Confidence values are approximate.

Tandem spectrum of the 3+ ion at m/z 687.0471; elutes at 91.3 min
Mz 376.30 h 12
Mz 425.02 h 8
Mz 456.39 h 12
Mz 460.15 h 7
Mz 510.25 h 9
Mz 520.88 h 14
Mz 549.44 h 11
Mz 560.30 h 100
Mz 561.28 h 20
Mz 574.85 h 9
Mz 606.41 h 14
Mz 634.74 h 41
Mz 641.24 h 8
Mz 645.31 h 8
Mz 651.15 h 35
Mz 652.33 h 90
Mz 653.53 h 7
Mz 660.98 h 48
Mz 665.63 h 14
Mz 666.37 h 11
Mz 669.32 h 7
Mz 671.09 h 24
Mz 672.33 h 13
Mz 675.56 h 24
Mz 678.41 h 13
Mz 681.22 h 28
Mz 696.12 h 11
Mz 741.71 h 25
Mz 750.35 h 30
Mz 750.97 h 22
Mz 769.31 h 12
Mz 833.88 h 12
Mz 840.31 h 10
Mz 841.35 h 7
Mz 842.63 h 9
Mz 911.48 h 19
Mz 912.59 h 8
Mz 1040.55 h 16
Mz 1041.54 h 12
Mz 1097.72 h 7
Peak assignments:
y1 +K[TMT6plex]: 376.30
y3 +PS: 560.30
y5++ +C[Carbamidomethyl]Q: 425.02
y7++ +GN: 510.25
y8++ +E: 574.85
b5: 769.31
b7 +AA: 911.48
b7++: 456.39
b8 +E: 1040.55
b8++: 520.88
b9 +G: 1097.72
b9++: 549.44
b10++ +N: 606.41
b12++ +C[Carbamidomethyl]Q: 750.35
b14++ +PS: 842.63
parent-H2O+++: 681.22
y3 iso1: 561.28
b7 iso1: 912.59
b8 iso1: 1041.54
Best candidate: [TMT6plex]-AIILEAAEGNC[Carbamidomethyl]QPSK[TMT6plex] [99%]
Mods: a TMT 6/10/11-plex tag on the N-terminus, carbamidomethylation on C11 and a TMT 6/10/11-plex tag on K15
Elemental formula: C83[13C]8H153N21[15N]2O28S
Calculated mass: 2058.1185 Da
Precursor error: +0.5 ppm
Bonds covered: 7 of 14
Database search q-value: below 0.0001
Source protein: Unconventional myosin-XVI (Myo16, Q5DU14)
Residues: 1474-1488
Species: Mus musculus
Neutral mass: 2058.119 Da
Stretches of unproven order: A1-E5, C11-Q12, P13-S14

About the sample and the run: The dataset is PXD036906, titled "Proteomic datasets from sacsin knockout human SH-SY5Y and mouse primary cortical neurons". Taxon: Mus musculus. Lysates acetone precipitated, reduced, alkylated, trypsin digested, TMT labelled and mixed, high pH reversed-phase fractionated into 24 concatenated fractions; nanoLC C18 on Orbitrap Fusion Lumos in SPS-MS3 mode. Digested with trypsin. Precursor fragmentation: CID. MS2 resolution: low (0.5 m/z tolerance).